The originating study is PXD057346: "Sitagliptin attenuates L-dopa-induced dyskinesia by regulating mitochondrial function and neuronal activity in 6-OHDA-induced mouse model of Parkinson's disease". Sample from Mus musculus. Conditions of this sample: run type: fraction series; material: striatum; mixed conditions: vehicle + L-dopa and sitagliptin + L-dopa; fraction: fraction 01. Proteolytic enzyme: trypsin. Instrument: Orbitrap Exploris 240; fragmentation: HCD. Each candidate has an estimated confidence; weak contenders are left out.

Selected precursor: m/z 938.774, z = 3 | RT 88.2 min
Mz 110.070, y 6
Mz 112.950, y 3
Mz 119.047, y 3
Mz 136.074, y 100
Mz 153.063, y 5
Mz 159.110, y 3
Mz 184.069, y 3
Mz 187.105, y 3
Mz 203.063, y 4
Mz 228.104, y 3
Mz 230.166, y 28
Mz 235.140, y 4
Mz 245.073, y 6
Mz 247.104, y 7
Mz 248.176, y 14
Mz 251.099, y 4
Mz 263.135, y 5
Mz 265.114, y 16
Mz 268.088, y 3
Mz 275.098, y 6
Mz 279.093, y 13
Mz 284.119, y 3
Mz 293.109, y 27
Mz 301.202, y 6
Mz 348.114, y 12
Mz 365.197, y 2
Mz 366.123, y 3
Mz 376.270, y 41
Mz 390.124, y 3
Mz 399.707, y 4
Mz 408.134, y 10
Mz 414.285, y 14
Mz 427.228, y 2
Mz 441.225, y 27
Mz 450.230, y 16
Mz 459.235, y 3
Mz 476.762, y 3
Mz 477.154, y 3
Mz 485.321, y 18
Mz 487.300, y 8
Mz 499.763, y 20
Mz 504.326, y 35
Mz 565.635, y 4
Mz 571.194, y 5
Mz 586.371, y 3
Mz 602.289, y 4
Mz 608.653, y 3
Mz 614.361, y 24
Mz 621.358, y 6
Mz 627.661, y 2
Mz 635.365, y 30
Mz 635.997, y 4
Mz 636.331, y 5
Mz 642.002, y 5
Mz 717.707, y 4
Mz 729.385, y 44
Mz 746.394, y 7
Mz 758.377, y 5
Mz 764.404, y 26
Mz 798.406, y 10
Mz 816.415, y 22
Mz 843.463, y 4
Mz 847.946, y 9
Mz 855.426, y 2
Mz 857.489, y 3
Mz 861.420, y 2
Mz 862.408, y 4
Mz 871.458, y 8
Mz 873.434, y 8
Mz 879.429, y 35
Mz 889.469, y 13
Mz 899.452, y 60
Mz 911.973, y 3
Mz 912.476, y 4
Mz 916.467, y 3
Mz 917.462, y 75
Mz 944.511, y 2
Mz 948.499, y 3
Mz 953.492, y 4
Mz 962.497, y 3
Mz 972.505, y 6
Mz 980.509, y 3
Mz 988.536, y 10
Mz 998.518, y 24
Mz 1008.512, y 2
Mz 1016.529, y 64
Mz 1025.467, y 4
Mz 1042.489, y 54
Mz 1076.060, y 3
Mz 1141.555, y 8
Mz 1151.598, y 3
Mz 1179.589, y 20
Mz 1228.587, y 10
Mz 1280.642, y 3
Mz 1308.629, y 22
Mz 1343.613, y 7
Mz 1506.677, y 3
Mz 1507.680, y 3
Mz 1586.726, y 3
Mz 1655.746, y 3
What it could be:
- (tmt)-ALAEDSTVYEYDSVYDEMQK(tmt)	0.99
Elemental formula: C118[13C]8H190N24[15N]2O44S | Monoisotopic mass: 2813.3359 Da | Intensity explained: 80% | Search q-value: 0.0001
Peaks accounted for: 136.07 imm(Y), 159.11 internal SV-CO, 187.11 internal SV, 203.06 internal DS, 230.17 cleaved tag, 235.14 internal VY-CO, 245.07 internal ED, 251.10 internal YD-CO, 263.14 internal VY, 265.11 internal YE-CO, 275.10 internal YE-H2O, 279.09 internal YD, 293.11 internal YE, 301.20 b1, 348.11 internal YDS-H2O, 366.12 internal YDS, 376.27 y1, 390.12 internal EYD-H2O, 408.13 internal EYD, 414.29 b2, 485.32 b3, 487.30 y2-NH3, 504.33 y2, 571.19 internal YEYD, 614.36 b4, 635.37 y3, 729.39 b5, 746.39 y4-H2O, 764.40 y4, 798.41 b6-H2O, 816.42 b6, 861.42 y5-H2O, 862.41 y5-NH3, 879.43 y5, 889.47 a7, 899.45 b7-H2O, 917.46 b7, 988.54 a8, 998.52 b8-H2O, 1016.53 b8, 1025.47 y6-NH3, 1042.49 y6, 1141.56 y7, 1151.60 a9, 1179.59 b9, 1228.59 y8, 1280.64 a10, 1308.63 b10, 1343.61 y9, 1506.68 y10, 1507.68 y10 13C, 1586.73 b12, 1655.75 b13-H2O